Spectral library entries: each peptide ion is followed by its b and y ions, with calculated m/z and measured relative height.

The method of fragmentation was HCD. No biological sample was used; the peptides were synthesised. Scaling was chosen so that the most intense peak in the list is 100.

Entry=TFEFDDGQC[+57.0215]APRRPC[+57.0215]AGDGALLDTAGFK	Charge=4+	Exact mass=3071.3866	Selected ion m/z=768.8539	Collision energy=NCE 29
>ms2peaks
mz=147.113; RelativeIntensity=8.1; id=y1
mz=176.105; RelativeIntensity=3.9; id=y3^2
mz=249.123; RelativeIntensity=54.3; id=b2
mz=294.181; RelativeIntensity=5.2; id=y2
mz=351.203; RelativeIntensity=6.4; id=y3
mz=378.166; RelativeIntensity=15.7; id=b3
mz=422.240; RelativeIntensity=3.4; id=y4
mz=523.287; RelativeIntensity=11.0; id=y5
mz=525.234; RelativeIntensity=0.7; id=b4
mz=638.314; RelativeIntensity=6.2; id=y6
mz=746.859; RelativeIntensity=1.3; id=y15^2
mz=751.398; RelativeIntensity=5.7; id=y7
mz=754.369; RelativeIntensity=2.4; id=y21^3
mz=773.376; RelativeIntensity=23.4; id=y22^3
mz=811.718; RelativeIntensity=14.4; id=y23^3
mz=850.060; RelativeIntensity=25.5; id=y24^3
mz=864.483; RelativeIntensity=2.0; id=y8
mz=899.083; RelativeIntensity=57.2; id=y25^3
mz=942.097; RelativeIntensity=100.0; id=y26^3
mz=991.120; RelativeIntensity=6.3; id=y27^3
mz=992.541; RelativeIntensity=5.9; id=y10
mz=1161.505; RelativeIntensity=1.6; id=b21^2
mz=1275.560; RelativeIntensity=1.1; id=b23^2
//

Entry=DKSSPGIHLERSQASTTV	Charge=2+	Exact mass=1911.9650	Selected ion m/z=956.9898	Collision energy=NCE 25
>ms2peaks
mz=331.161; RelativeIntensity=7.4; id=b3
mz=418.193; RelativeIntensity=25.8; id=b4
mz=685.352; RelativeIntensity=19.4; id=b7
mz=718.368; RelativeIntensity=17.8; id=b13^2
mz=748.397; RelativeIntensity=38.5; id=y14^2
mz=753.887; RelativeIntensity=43.9; id=b14^2
mz=791.913; RelativeIntensity=21.0; id=y15^2
mz=797.403; RelativeIntensity=39.9; id=b15^2
mz=822.410; RelativeIntensity=12.9; id=b8
mz=835.429; RelativeIntensity=48.3; id=y16^2
mz=847.926; RelativeIntensity=46.9; id=b16^2
mz=849.442; RelativeIntensity=14.0; id=y8
mz=898.450; RelativeIntensity=75.3; id=b17^2
mz=899.476; RelativeIntensity=100.0; id=y17^2
mz=935.495; RelativeIntensity=16.1; id=b9
mz=978.485; RelativeIntensity=16.7; id=y9
mz=1064.537; RelativeIntensity=11.9; id=b10
mz=1091.569; RelativeIntensity=11.6; id=y10
mz=1228.628; RelativeIntensity=31.4; id=y11
mz=1495.786; RelativeIntensity=13.0; id=y14
//

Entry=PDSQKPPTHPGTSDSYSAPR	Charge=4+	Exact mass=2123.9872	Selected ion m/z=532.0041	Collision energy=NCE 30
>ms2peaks
mz=136.589; RelativeIntensity=1.1; id=y2^2
mz=172.108; RelativeIntensity=0.7; id=y3^2
mz=175.119; RelativeIntensity=4.5; id=y1
mz=213.087; RelativeIntensity=5.7; id=b2
mz=215.624; RelativeIntensity=3.1; id=y4^2
mz=272.172; RelativeIntensity=16.9; id=y2
mz=297.156; RelativeIntensity=5.0; id=y5^2
mz=300.119; RelativeIntensity=2.1; id=b3
mz=327.166; RelativeIntensity=3.0; id=b6^2
mz=340.672; RelativeIntensity=1.2; id=y6^2
mz=343.209; RelativeIntensity=19.6; id=y3
mz=415.207; RelativeIntensity=1.2; id=b12^3
mz=428.178; RelativeIntensity=6.8; id=b4
mz=430.241; RelativeIntensity=100.0; id=y4
mz=444.218; RelativeIntensity=0.7; id=b13^3
mz=482.560; RelativeIntensity=10.8; id=b14^3
mz=494.746; RelativeIntensity=6.8; id=b9^2
mz=511.571; RelativeIntensity=6.0; id=b15^3
mz=523.915; RelativeIntensity=1.0; id=y15^3
mz=556.273; RelativeIntensity=11.5; id=b5
mz=569.262; RelativeIntensity=3.1; id=y11^2
mz=571.783; RelativeIntensity=0.9; id=b11^2
mz=593.304; RelativeIntensity=17.2; id=y5
mz=594.936; RelativeIntensity=1.2; id=b17^3
mz=609.299; RelativeIntensity=0.7; id=y17^3
mz=622.307; RelativeIntensity=2.7; id=b12^2
mz=638.310; RelativeIntensity=1.0; id=y18^3
mz=653.325; RelativeIntensity=1.2; id=b6
mz=665.823; RelativeIntensity=2.1; id=b13^2
mz=676.652; RelativeIntensity=0.8; id=y19^3
mz=680.336; RelativeIntensity=7.1; id=y6
mz=688.315; RelativeIntensity=1.5; id=y13^2
mz=723.336; RelativeIntensity=14.4; id=b14^2
mz=736.842; RelativeIntensity=1.2; id=y14^2
mz=766.852; RelativeIntensity=27.5; id=b15^2
mz=785.368; RelativeIntensity=3.3; id=y15^2
mz=795.363; RelativeIntensity=1.8; id=y7
mz=848.384; RelativeIntensity=2.6; id=b16^2
mz=882.395; RelativeIntensity=0.8; id=y8
mz=891.900; RelativeIntensity=0.8; id=b17^2
mz=988.485; RelativeIntensity=4.8; id=b9
//